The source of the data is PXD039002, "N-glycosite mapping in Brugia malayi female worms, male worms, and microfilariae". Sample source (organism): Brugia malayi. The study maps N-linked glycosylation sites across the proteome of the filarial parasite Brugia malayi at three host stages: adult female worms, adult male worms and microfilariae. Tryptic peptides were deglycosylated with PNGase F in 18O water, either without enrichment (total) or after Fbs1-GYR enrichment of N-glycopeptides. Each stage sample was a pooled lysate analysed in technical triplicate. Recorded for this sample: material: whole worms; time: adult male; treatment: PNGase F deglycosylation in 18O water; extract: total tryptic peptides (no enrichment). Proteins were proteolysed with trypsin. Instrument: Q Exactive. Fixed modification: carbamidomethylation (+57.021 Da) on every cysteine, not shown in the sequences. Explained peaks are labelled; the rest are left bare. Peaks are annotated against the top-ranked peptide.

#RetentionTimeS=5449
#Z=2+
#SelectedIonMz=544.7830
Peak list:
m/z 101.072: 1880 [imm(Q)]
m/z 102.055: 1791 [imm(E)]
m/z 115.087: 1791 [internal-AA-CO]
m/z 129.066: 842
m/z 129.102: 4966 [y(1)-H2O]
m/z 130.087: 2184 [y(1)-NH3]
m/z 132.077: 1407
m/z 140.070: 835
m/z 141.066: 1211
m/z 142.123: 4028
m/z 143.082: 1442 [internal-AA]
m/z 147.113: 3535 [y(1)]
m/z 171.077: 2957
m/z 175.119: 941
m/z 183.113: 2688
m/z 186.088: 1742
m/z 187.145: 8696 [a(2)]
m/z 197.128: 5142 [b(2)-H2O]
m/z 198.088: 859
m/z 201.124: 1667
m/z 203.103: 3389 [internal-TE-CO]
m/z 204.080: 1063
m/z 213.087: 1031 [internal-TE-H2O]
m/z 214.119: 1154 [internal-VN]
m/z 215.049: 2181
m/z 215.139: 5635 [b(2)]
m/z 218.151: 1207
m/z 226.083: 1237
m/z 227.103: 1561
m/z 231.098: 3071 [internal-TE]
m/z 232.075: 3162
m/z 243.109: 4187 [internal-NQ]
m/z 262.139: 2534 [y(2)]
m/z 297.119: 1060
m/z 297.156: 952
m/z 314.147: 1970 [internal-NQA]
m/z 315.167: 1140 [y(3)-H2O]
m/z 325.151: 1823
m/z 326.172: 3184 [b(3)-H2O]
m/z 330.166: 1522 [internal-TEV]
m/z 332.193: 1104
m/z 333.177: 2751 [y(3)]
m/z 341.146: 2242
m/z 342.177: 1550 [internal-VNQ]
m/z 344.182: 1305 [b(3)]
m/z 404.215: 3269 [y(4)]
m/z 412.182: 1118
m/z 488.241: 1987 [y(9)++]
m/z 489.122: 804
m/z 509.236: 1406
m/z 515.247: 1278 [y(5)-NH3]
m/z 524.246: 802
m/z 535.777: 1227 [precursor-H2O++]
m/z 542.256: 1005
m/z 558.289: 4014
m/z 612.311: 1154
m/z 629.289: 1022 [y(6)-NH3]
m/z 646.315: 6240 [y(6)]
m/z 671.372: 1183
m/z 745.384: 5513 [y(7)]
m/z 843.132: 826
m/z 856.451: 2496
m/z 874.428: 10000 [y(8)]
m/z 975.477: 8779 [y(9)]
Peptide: ITEVNQAADK
Match probability: 99%
Also possible: none close
Bond coverage: 8 of 9 | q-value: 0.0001 | Protein's organism: Brugia malayi | Order taken from the database: N5-Q6